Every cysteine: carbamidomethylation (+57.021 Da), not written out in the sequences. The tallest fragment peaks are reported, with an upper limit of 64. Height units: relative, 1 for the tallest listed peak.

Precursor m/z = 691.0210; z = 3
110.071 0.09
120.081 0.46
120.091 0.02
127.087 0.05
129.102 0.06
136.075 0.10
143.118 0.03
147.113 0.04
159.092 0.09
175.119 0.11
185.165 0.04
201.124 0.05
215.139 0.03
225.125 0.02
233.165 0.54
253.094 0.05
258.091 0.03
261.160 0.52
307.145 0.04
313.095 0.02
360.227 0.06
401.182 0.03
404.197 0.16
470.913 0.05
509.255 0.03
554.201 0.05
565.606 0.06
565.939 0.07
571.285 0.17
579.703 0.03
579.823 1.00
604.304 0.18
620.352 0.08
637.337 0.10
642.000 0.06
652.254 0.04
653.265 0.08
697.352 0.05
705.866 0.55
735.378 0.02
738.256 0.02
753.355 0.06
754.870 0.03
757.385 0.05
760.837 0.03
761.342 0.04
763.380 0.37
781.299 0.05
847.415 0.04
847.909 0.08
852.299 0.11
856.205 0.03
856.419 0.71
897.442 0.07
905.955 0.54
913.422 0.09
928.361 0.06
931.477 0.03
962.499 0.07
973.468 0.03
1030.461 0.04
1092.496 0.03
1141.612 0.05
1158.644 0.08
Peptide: FLVWDHDPIGRDFIGQR, very strong
Modified residues: none
Chemical formula: C96H139N27O25
Precursor mass error: -1.1 ppm
Bond coverage: 10 of 16
Neutral mass: 2070.041 Da
Order not shown by the fragments: P8-R11, F13-Q16
Assignments: y1 at 175.119; y5 at 620.352; y6 at 735.378; y10 at 1158.644; y10^2+ at 579.823; y11^2+ at 637.337; y12^2+ at 705.866; y13^2+ at 763.380; y14^3+ at 571.285; y15^2+ at 905.955; y15^3+ at 604.304; y16^2+ at 962.499; y16^3+ at 642.000; b2 at 261.160; b3 at 360.227; b7 at 913.422; y8-17 at 931.477; y10-17 at 1141.612; y12-17^2+ at 697.352; y13-17^2+ at 754.870; y15-17^2+ at 897.442; a2 at 233.165; internal DH at 253.094; internal VWD at 401.182; internal WDHD at 554.201; H immonium at 110.071; F immonium at 120.081; W immonium at 159.092

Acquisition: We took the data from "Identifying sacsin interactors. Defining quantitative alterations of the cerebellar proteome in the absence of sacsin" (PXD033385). The study's record names Homo sapiens and Mus musculus. Sample conditions: strain: C57BL/6; material: cerebellum; genotype: Sacs knockout; extract: whole tissue lysate (8 M urea); method: Orbitrap Exploris 480. Proteins were proteolysed with trypsin. These are HCD spectra.